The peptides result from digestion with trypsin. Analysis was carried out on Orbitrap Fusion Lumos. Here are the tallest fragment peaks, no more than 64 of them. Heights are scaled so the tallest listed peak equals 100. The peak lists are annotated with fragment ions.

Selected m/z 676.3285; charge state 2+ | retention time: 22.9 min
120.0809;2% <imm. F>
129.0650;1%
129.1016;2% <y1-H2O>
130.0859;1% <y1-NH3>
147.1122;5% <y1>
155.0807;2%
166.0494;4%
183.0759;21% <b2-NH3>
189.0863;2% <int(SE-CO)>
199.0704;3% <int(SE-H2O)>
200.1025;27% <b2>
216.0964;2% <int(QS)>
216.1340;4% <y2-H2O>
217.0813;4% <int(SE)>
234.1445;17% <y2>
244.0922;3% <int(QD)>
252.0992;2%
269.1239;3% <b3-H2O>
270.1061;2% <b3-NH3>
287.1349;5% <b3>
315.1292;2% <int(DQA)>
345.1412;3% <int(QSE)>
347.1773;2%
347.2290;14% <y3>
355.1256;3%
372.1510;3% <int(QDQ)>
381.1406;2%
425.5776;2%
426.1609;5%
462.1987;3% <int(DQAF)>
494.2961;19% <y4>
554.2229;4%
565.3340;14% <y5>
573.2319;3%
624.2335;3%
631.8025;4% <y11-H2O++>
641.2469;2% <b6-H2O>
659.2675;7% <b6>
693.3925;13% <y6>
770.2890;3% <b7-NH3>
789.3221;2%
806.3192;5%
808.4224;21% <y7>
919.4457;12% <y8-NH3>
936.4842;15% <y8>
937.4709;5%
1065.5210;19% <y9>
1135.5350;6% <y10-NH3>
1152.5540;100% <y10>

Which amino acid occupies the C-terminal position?
Lysine (K)

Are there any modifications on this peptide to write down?
No modifications to list.

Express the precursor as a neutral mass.
A neutral mass of 1350.642 Da follows from (m/z − 1.00728) × 2.

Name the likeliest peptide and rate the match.
AQSEQDQAFLSK
Chance of being right: 0.99

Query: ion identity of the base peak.
Identity of m/z 1152.5540: y10 - the last 10 residues (SEQDQAFLSK), charge 1+.

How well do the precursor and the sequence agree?
The calculated m/z comes out at 676.3281, for an error of +0.7 ppm.

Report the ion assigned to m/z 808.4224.
The signal at m/z 808.4224 corresponds to y7, namely the last 7 residues (DQAFLSK), charge 1+.

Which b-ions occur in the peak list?
b2, b3 and b6.